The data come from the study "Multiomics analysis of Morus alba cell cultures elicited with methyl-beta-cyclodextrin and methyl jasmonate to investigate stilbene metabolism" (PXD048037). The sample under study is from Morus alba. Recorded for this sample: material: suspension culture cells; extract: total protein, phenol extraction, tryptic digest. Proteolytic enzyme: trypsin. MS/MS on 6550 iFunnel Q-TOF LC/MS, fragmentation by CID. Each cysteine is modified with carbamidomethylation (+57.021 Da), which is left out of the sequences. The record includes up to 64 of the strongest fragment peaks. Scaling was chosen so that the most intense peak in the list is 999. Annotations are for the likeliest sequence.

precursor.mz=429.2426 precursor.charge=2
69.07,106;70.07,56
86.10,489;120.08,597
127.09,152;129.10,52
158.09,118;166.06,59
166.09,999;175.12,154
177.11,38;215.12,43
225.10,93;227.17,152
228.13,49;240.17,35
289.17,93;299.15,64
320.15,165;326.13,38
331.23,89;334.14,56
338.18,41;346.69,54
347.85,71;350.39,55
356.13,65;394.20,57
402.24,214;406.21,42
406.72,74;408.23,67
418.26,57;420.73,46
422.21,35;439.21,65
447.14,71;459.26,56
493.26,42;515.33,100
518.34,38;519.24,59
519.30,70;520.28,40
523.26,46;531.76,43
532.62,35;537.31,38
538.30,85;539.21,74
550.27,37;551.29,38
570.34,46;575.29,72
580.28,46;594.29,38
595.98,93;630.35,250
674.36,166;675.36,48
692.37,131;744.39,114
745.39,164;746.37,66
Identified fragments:
86.10  immonium L/I
158.09  y1-NH3+
175.12  y1+
228.13  b2+
289.17  y2+
326.13  b3-NH3+
402.24  y3+
420.73  precursor-NH3++
439.21  b4-NH3+
515.33  y4+
630.35  y5+
744.39  y6+
Candidate: INDLLNR
Match probability: 90%
Mods: none
Share of listed intensity explained: 26%
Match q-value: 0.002
Observed mass: 856.471 Da